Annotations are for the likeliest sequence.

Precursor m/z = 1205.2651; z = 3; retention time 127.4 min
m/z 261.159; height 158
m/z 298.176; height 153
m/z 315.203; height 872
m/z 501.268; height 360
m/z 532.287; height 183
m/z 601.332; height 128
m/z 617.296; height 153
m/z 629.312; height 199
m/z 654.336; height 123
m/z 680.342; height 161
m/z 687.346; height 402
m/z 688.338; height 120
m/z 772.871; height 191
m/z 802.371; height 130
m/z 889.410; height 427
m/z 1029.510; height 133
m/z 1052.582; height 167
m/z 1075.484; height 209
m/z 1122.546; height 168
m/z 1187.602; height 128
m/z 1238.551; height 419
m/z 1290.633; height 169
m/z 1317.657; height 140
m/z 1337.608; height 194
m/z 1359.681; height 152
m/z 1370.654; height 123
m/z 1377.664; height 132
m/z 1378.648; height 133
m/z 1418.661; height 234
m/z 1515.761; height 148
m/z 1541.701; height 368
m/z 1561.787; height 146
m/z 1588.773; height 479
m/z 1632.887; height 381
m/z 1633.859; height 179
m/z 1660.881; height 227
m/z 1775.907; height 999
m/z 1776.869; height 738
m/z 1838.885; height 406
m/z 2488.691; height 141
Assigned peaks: y3 at 315.203, y5 at 501.268, y6 at 687.346, y7 at 802.371, y8 at 889.410, y9 at 1075.484, y10 at 1238.551, y11 at 1337.608, y13 at 1541.701, y16 at 1838.885, b2 at 261.159, b9 at 1122.546, b11 at 1290.633, b12 at 1377.664, b14 at 1561.787, b15 at 1660.881, b16 at 1775.907, y3-17 at 298.176, b12-18 at 1359.681, b12-18^2 at 680.342, PLSGFV internal at 601.332
Likeliest peptide: FLFNSDLREPASIAVDPLSGFVYWSDWGEPAK
Confidence: 0.99
Chemical formula: C170H241N39O49 | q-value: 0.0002 | From protein: Very low-density lipoprotein receptor (VLDLR, P98155) | Location: 549-580 | Organism: Homo sapiens | Neutral mass: 3612.773 Da | Stretches of unproven order: F1-L2, F3-E9, P10-A11, I13-A14, P17-S19, G20-F21, G28-E29, P30-K32

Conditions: In terms of species, the sample is from Homo sapiens. Conditions of this sample: strain: SW1710; material: cultured cells; genotype: empty vector control; health: urothelial carcinoma; medium: DMEM GlutaMAX with 10% fetal calf serum. The sample was digested using trypsin. The instrument in this experiment was Q Exactive; ions were fragmented by HCD.